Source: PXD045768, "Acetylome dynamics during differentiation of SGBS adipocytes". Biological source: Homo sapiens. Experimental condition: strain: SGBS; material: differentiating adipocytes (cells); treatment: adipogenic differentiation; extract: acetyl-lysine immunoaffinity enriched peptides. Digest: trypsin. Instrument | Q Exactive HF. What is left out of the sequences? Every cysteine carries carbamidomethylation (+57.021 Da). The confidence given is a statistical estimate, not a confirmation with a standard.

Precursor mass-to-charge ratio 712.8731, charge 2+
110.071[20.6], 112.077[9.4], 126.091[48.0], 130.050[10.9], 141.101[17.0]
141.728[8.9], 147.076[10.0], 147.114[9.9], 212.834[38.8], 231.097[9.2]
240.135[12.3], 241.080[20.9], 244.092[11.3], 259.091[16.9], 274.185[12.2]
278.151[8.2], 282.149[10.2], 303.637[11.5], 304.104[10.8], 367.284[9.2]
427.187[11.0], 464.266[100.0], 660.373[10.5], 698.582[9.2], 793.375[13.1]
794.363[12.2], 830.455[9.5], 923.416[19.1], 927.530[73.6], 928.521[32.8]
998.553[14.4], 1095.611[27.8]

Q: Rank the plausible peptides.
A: EEAPAPGIK(ac)SEVR (0.99)

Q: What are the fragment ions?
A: 274.185 [y2], 660.373 [y5], 927.530 [y8], 464.266 [y8++], 998.553 [y9], 1095.611 [y10], 259.091 [b2], 427.187 [b4], 241.080 [b2-H2O], 231.097 [a2], 240.135 [internal-APA], 126.091 [imm. K(ac)-NH3]

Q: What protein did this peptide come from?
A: Methylcrotonoyl-CoA carboxylase subunit alpha, mitochondrial (MCCC1, Q96RQ3), residues 287 to 299.

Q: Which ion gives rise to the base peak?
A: m/z 464.266, ion y8++, the last 8 residues (PGIKSEVR), charge 2+.

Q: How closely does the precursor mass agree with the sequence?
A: Theoretical m/z 712.8726; mass error +0.7 ppm.

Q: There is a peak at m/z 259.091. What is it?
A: The peak at m/z 259.091 is the ion b2, which here means the first 2 residues (EE), charge 1+.